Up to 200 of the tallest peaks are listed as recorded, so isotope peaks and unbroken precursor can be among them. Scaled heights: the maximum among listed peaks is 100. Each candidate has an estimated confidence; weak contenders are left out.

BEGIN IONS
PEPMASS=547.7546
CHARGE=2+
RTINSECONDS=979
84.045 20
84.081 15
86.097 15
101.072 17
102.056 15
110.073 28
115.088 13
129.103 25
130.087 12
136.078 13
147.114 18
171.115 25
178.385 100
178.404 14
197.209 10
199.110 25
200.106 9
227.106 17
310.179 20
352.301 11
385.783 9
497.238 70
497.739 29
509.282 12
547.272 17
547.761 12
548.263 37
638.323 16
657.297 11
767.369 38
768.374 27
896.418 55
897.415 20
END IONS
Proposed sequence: TPEEEAQYK - high, 99%
Chemical formula: C47H71N11O19
Calculated monoisotopic mass: 1093.4928 Da
Mass error: +1.7 ppm
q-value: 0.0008
Protein: Calmodulin-like protein 5 (CALML5, Q9NZT1)
Species: Homo sapiens
Marked peaks:
84.05 → Imm-E-H2O
84.08 → Imm-K-NH3
101.07 → Imm-Q
102.06 → Imm-E
129.10 → y1-H2O
130.09 → y1-NH3
136.08 → Imm-Y
147.11 → y1
171.12 → a2
199.11 → b2
310.18 → y2
497.24 → y8(2+)
497.74 → y8(2+) 13C
509.28 → y4
547.76 → precursor(2+)
638.32 → y5
767.37 → y6
768.37 → y6 13C
896.42 → y7
897.42 → y7 13C

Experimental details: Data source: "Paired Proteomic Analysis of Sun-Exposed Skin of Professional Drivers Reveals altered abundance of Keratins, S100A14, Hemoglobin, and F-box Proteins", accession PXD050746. Taxonomy: Homo sapiens. Recorded for this sample: material: facial skin (microdermabrasion sample). The digestion used trypsin. Peptides were fragmented with HCD and the spectra were recorded on Orbitrap Fusion Lumos.